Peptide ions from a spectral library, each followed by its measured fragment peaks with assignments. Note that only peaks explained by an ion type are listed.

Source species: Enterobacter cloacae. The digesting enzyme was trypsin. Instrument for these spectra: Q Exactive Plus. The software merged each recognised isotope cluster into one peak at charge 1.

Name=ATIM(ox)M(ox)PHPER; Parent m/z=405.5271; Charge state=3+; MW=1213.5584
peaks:
84.045 <179> "immonium E-H2O", 86.097 <495> "immonium L/I", 110.072 <403> "immonium H", 145.098 <999> "a2", 173.093 <476> "b2", 175.120 <786> "y1",
401.214 <276> "y3", 538.272 <208> "y4", 635.329 <375> "y5", 865.402 <307> "y7-CH4SO", 929.395 <259> "y7", 978.488 <150> "y8-CH4SO",
1042.487 <125> "y8"
Confidence: very strong